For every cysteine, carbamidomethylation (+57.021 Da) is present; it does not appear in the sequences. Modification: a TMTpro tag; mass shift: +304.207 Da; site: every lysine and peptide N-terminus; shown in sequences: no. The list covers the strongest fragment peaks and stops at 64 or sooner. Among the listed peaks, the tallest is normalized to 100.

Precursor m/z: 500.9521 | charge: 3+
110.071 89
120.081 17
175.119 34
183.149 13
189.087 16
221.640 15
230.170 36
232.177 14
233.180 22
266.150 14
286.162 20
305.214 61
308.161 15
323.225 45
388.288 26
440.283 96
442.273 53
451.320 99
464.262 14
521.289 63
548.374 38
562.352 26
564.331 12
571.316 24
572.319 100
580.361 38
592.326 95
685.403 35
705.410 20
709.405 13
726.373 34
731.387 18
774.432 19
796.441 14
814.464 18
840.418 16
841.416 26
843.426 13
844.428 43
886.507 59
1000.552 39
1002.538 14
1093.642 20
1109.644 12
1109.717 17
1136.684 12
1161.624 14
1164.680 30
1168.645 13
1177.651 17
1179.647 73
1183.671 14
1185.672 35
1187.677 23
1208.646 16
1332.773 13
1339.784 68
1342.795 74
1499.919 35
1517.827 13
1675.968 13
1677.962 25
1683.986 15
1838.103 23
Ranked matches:
1. TDAISEEK [0.99]
Modified residues: only the fixed ones
Protein's organism: Rattus norvegicus
Measured neutral mass: 1499.834 Da
Peak annotations: y1 451.320; b3 592.326; b2 521.289; whole tag 305.214; y2 580.361; y2-H2O 562.352; b4 705.410; b5-H2O 774.432; y4 796.441; y3 709.405; a3 564.331

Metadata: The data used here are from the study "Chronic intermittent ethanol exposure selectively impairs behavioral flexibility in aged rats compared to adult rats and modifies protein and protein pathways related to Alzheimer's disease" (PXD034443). Derived from Rattus norvegicus. Recorded for this sample: material: hippocampus; time: aged (70 weeks old at start); tmt mix: ethanol gavage and water gavage rats; fraction: 16. Cleavage enzyme: trypsin. Instrument used: Q Exactive HF.